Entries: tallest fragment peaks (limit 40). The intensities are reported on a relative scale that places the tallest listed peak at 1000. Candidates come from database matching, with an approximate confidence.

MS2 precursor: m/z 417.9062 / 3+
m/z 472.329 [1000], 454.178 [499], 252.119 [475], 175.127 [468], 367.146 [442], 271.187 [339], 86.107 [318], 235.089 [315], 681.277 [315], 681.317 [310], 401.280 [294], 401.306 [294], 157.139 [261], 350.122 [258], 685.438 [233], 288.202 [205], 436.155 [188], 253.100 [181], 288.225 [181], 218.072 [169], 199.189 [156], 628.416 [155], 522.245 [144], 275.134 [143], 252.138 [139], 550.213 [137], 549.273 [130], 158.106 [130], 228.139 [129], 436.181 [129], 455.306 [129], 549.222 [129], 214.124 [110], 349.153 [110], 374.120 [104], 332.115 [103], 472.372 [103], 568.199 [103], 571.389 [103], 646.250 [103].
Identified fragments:
y(2) 288.202
y(3) 401.280
y(4) 472.329
y(5) 571.389
y(6) 628.416
y(7) 685.438
y(4)-NH3 455.306
b(4)-H2O 436.155
Top hit: NHDSIGGVALIR 99%
Chemical formula: C53H90N18O17 | Theoretical neutral mass: 1250.6731 Da | Bonds covered: 6 of 11 | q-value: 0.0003 | Protein match: Chorismate synthase (aroC, P56122) | Position in protein: 196-207 | Taxon: Helicobacter pylori

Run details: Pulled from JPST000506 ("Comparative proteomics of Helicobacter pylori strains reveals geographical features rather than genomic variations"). The digest was prepared with trypsin.